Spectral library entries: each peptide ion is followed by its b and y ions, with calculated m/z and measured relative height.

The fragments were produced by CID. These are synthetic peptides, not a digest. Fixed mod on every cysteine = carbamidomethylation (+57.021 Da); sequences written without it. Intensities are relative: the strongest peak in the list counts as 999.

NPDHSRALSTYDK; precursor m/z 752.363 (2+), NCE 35
212.103 = 2 (b2)
262.140 = 48 (y2)
327.130 = 30 (b3)
363.687 = 4 (y6^2+)
399.206 = 3 (y7^2+)
425.203 = 59 (y3)
446.225 = 27 (b8^2+)
464.189 = 18 (b4)
477.256 = 7 (y8^2+)
489.741 = 18 (b9^2+)
520.772 = 11 (y9^2+)
526.251 = 77 (y4)
540.265 = 23 (b10^2+)
551.221 = 5 (b5)
589.302 = 999 (y10^2+)
613.283 = 270 (y5)
646.815 = 581 (y11^2+)
679.310 = 894 (b12^2+)
695.341 = 182 (y12^2+)
707.322 = 49 (b6)
726.367 = 96 (y6)
778.359 = 35 (b7)
797.404 = 41 (y7)
891.443 = 188 (b8)
953.505 = 25 (y8)
978.475 = 33 (b9)
1040.537 = 98 (y9)
1079.523 = 50 (b10)
1177.596 = 140 (y10)
1242.586 = 88 (b11)
1292.623 = 22 (y11)
1357.613 = 97 (b12)
1389.676 = 2 (y12)

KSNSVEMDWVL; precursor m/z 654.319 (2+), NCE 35
216.134 = 1 (b2)
231.170 = 54 (y2)
323.164 = 2 (b6^2+)
330.177 = 14 (b3)
417.209 = 45 (b4)
417.250 = 45 (y3)
446.197 = 3 (b8^2+)
516.278 = 216 (b5)
532.277 = 96 (y4)
539.237 = 270 (b9^2+)
588.771 = 999 (b10^2+)
645.320 = 161 (b6)
663.317 = 21 (y5)
776.361 = 130 (b7)
792.360 = 101 (y6)
891.388 = 141 (b8)
891.428 = 141 (y7)
978.460 = 10 (y8)
1077.467 = 529 (b9)
1092.503 = 4 (y9)
1176.535 = 123 (b10)
1179.535 = 17 (y10)

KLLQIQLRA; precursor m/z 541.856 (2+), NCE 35
242.168 = 112 (b4^2+)
242.186 = 112 (b2)
244.153 = 1 (y4^2+)
246.156 = 64 (y2)
300.695 = 2 (y5^2+)
355.270 = 145 (b3)
359.240 = 92 (y3)
362.739 = 7 (b6^2+)
364.724 = 9 (y6^2+)
419.281 = 4 (b7^2+)
421.266 = 61 (y7^2+)
477.808 = 18 (y8^2+)
483.329 = 81 (b4)
487.299 = 330 (y4)
497.332 = 496 (b8^2+)
596.413 = 73 (b5)
600.383 = 454 (y5)
724.472 = 39 (b6)
728.441 = 561 (y6)
837.556 = 50 (b7)
841.525 = 999 (y7)
954.609 = 539 (y8)
993.657 = 1 (b8)

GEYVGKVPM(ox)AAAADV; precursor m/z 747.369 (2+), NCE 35
233.113 = 36 (y2)
304.150 = 57 (y3)
350.135 = 167 (b3)
367.198 = 1 (b7^2+)
375.187 = 90 (y4)
446.225 = 43 (y5)
449.203 = 172 (b4)
489.242 = 9 (b9^2+)
506.225 = 57 (b5)
517.262 = 45 (y6)
523.271 = 4 (y11^2+)
524.760 = 17 (b10^2+)
560.279 = 120 (b11^2+)
572.805 = 116 (y12^2+)
595.797 = 570 (b12^2+)
631.316 = 757 (b13^2+)
634.320 = 184 (b6)
654.337 = 166 (y13^2+)
664.297 = 16 (y7)
688.829 = 809 (b14^2+)
718.858 = 6 (y14^2+)
733.388 = 999 (b7)
761.350 = 917 (y8)
830.441 = 22 (b8)
860.418 = 205 (y9)
977.476 = 132 (b9)
988.513 = 85 (y10)
1045.535 = 493 (y11)
1048.513 = 146 (b10)
1119.550 = 345 (b11)
1144.603 = 81 (y12)
1190.587 = 266 (b12)
1261.625 = 63 (b13)
1307.666 = 9 (y13)
1376.651 = 10 (b14)

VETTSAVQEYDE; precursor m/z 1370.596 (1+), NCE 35
426.151 = 24 (y3)
431.214 = 4 (b4)
518.246 = 52 (b5)
555.193 = 26 (y4)
589.283 = 138 (b6)
683.252 = 483 (y5)
688.351 = 277 (b7)
782.320 = 312 (y6)
816.410 = 336 (b8)
853.357 = 129 (y7)
940.389 = 212 (y8)
945.452 = 828 (b9)
1041.437 = 115 (y9)
1108.516 = 861 (b10)
1142.485 = 371 (y10)
1223.543 = 999 (b11)
1271.527 = 19 (y11)

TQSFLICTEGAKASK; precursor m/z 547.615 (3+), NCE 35
217.142 = 1 (y4^2+)
230.114 = 90 (b2)
234.145 = 3 (y2)
281.171 = 7 (y6^2+)
305.182 = 5 (y3)
317.146 = 11 (b3)
345.693 = 5 (y7^2+)
396.217 = 8 (y8^2+)
433.277 = 11 (y4)
464.214 = 7 (b4)
476.232 = 31 (y9^2+)
504.314 = 11 (y5)
532.774 = 39 (y10^2+)
561.336 = 16 (y6)
577.298 = 8 (b5)
589.316 = 57 (y11^2+)
662.850 = 98 (y12^2+)
690.378 = 17 (y7)
690.382 = 17 (b6)
704.350 = 5 (b13^2+)
706.366 = 999 (y13^2+)
747.867 = 33 (b14^2+)
770.395 = 16 (y14^2+)
791.426 = 14 (y8)
850.413 = 3 (b7)
951.456 = 8 (y9)
951.460 = 8 (b8)
1064.541 = 3 (y10)
1080.503 = 1 (b9)
1137.525 = 1 (b10)
1177.625 = 1 (y11)
1208.562 = 1 (b11)